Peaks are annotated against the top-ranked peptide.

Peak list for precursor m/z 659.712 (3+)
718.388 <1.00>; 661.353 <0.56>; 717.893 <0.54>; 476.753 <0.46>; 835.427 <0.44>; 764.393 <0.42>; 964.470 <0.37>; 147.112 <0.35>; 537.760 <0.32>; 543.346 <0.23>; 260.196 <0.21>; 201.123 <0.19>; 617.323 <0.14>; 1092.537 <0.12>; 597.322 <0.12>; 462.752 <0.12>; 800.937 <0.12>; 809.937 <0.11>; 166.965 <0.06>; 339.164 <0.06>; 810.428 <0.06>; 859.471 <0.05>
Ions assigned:
| m/z | ion |
|---|---|
| 147.112 | y1 +K |
| 260.196 | y2 +I |
| 543.346 | y5 +PSV |
| 718.388 | b6 |
| 476.753 | b8(2+) +PH |
| 597.322 | b10(2+) +LQ |
| 661.353 | b11(2+) +Q |
| 717.893 | b12(2+) +I |
| 809.937 | b14(2+) +PS |
| 859.471 | b15(2+) +V |
| 800.937 | b14-H2O(2+) |
Ranked matches:
  IRTPSYPHLQQIPSVIK - confident, 99%
Theoretical neutral mass: 1976.1207 Da; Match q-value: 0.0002; Neutral mass: 1976.114 Da

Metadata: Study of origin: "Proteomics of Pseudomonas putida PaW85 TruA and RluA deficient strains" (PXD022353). The biological material was derived from Pseudomonas putida KT2440. Recorded for this sample: strain: PaW85 (KT2440 isogenic); material: whole cells; genotype: rluA deletion; medium: M9 glucose + casamino acids; time: mid-log phase. Proteins were proteolysed with trypsin. Analysis was carried out on LTQ Orbitrap XL.